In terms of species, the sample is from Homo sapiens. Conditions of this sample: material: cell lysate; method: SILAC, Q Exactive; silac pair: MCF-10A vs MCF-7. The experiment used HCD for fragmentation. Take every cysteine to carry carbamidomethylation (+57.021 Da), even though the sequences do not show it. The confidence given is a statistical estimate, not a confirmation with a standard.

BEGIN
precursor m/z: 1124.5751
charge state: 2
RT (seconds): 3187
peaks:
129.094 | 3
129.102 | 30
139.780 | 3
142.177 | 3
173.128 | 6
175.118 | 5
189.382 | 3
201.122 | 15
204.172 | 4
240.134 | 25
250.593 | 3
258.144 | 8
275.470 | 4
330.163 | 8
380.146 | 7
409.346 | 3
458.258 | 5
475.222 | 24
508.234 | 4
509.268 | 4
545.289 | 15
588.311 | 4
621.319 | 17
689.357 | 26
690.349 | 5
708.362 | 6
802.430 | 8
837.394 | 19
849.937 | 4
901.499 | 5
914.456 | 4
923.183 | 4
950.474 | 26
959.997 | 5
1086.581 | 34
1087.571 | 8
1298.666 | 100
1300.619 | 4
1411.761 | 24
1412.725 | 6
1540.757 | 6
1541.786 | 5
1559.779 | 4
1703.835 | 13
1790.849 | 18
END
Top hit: SLEKSYELPDGQVITIGNER
Reliability: 99%
Mods: none
Cleavages seen: 14 of 19
Neutral mass: 2247.136 Da
Residues the ladder does not order: S1-L2, P9-D10, G11-Q12, G17-E19
Peak annotations:
m/z 175.118: y1
m/z 475.222: y4
m/z 588.311: y5
m/z 689.357: y6
m/z 802.430: y7
m/z 901.499: y8
m/z 1086.581: y10
m/z 1298.666: y12
m/z 1411.761: y13
m/z 1540.757: y14
m/z 1703.835: y15
m/z 1790.849: y16
m/z 959.997: y17(2+)
m/z 201.122: b2
m/z 330.163: b3
m/z 458.258: b4
m/z 545.289: b5
m/z 708.362: b6
m/z 837.394: b7
m/z 950.474: b8
m/z 1559.779: b14
m/z 690.349: b6-H2O
m/z 1541.786: b14-H2O
m/z 173.128: a2
m/z 240.134: internal EK-H2O
m/z 258.144: internal EK
m/z 380.146: internal SYE
m/z 508.234: internal EKSY